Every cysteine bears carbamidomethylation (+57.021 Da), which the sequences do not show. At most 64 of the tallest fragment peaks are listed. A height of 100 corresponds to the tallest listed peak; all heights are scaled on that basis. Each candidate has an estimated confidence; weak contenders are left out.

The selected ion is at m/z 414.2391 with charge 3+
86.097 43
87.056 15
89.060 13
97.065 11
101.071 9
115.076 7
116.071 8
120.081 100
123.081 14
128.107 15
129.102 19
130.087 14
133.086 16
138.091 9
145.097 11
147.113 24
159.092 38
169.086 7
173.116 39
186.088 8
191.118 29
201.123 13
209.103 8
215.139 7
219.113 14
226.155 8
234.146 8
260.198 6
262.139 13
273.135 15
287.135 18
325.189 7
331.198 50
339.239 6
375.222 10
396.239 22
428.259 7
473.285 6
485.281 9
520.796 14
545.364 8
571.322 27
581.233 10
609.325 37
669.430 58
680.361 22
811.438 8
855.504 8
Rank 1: VTANWPKIPSK
P(correct): 99%
Error: -1.7 ppm
Matched intensity: 43%
Bonds covered: 8 of 10
Residues whose order the peaks leave open: P6-I8
Labelled peaks:
86.097,imm(L/I)
87.056,imm(N)
129.102,y(1)-H2O+
130.087,y(1)-NH3+
147.113,y(1)+
159.092,imm(W)
201.123,b(2)+
234.146,y(2)+
287.135,TAN internal
331.198,y(3)+
339.239,PKI internal
428.259,y(7)++
485.281,y(8)++
520.796,y(9)++
571.322,y(10)++
669.430,y(6)+
855.504,y(7)+

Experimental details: The sample under study is from Xenopus laevis. Protease used: trypsin. The experiment used Q Exactive as its mass spectrometer.